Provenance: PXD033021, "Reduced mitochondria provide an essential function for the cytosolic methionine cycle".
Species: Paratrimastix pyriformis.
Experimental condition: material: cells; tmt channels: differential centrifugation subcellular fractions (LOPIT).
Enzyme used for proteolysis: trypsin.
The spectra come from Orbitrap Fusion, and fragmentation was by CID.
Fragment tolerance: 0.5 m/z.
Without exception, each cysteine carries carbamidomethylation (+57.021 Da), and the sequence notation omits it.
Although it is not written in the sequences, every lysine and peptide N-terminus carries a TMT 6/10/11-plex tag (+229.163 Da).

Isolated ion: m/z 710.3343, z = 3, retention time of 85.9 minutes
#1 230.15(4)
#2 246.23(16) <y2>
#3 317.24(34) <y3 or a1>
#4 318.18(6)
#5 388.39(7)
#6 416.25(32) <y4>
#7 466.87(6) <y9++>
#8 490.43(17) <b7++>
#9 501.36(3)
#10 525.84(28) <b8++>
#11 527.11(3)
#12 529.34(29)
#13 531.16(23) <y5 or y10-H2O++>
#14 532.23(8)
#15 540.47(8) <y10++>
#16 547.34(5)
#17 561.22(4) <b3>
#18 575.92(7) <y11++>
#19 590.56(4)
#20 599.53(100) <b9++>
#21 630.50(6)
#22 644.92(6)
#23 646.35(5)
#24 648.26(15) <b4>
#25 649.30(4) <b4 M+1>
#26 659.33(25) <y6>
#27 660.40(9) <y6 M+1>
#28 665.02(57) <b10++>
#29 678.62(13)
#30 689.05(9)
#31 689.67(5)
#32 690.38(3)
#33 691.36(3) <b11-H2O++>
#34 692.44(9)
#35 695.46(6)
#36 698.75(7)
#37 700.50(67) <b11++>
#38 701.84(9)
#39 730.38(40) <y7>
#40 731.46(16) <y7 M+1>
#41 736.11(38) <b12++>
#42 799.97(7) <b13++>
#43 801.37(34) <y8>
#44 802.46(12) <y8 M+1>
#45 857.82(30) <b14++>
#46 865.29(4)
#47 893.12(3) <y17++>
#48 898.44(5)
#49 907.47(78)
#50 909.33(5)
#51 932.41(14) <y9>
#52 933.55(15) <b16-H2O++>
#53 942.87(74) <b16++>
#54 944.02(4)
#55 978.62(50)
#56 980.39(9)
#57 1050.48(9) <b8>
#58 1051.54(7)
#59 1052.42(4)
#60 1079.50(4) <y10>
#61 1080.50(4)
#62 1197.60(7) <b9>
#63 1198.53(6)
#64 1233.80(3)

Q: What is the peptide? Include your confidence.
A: DESSPYAAM[Oxidation]MAAQDVAAR, 99%

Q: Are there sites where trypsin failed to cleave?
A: None.

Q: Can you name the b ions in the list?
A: b3, b4, b7, b8, b9, b10, b11, b12, b13, b14 and b16.

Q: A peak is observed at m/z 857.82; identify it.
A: The m/z 857.82 peak is b14++, meaning the first 14 residues (DESSPYAAMMAAQD), charge 2+.

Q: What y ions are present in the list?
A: y2, y4, y6, y7, y8, y9, y10, y11 and y17.